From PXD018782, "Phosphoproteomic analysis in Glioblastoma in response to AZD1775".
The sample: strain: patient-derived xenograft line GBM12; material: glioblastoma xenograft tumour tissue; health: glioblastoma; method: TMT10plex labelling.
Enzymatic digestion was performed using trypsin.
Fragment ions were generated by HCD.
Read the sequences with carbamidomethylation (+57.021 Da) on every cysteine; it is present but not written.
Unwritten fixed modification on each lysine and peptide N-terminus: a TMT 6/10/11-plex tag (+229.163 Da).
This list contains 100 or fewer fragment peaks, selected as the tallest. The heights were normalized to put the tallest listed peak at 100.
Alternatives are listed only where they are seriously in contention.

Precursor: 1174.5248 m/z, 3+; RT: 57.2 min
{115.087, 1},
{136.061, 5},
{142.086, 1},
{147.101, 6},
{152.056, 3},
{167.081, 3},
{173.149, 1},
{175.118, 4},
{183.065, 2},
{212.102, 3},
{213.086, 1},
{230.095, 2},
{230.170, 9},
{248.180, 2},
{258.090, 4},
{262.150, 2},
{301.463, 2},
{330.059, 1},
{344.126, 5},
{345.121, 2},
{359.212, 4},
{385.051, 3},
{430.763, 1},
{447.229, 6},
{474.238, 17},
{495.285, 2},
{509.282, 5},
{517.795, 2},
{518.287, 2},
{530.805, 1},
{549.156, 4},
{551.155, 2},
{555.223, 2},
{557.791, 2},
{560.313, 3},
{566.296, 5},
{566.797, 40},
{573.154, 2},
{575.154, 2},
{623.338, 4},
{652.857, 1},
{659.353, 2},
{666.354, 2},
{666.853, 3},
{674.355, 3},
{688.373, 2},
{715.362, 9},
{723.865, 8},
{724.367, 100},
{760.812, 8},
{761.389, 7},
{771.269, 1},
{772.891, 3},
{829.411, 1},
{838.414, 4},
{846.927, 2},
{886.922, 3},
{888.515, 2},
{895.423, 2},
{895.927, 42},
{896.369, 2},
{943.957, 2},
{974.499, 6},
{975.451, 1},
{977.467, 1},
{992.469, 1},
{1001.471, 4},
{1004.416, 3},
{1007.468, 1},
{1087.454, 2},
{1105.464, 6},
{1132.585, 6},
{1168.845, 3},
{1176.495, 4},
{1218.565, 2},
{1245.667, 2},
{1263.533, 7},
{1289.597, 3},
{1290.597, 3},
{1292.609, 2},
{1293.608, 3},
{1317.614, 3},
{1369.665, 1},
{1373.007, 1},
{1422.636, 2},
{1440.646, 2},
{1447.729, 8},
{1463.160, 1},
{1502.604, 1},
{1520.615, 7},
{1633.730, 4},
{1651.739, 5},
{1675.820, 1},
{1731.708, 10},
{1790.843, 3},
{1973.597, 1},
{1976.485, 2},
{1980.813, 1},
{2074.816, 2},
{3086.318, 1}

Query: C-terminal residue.
R (arginine).

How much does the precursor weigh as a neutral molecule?
A neutral mass of 3520.553 Da follows from (m/z − 1.00728) × 3.

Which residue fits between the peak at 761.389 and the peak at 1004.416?
gap=243.027; residue=tyrosine (Y) with phosphorylation; residue mass=243.030

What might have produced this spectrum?
EDGKEDISDPMDPNPCSATY(ph)SNLGQSR
Match probability: 99%
Lower-ranked matches: none close

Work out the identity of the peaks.
y1	175.12
y2	262.15
y4	447.23
y5	560.31
y6	674.36
y7	761.39
y8	1004.42
y9	1105.46
y10	1176.50
y11	1263.53
y13	1520.62
y13++	760.81
y15	1731.71
y18	2074.82
b1	359.21
b2	474.24
b4	888.52
b5++	509.28
b6	1132.59
b6++	566.80
b7	1245.67
b7++	623.34
b8++	666.85
b9	1447.73
b9++	724.37
b10++	772.89
b11	1675.82
b11++	838.41
b12	1790.84
b12++	895.93
b14++	1001.47
y9-H2O	1087.45
y13-H2O	1502.60
b6-H2O++	557.79
b9-H2O++	715.36
b11-H2O++	829.41
b12-H2O++	886.92
b14-H2O++	992.47
precursor-NH3+++	1168.85
PN internal	212.10
DP internal	213.09
PC-CO internal	230.10
PC internal	258.09
DPM internal	344.13
PCS internal	345.12
PMDPN internal	555.22
DGKE internal	659.35
intact tag	230.17

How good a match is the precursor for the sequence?
Against the calculated m/z of 1174.5249, the error is -0.1 ppm.

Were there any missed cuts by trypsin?
1, namely after K4.

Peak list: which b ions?
b1, b2, b4, b5, b6, b7, b8, b9, b10, b11, b12 and b14.

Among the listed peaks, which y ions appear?
y1, y2, y4, y5, y6, y7, y8, y9, y10, y11, y13, y15 and y18.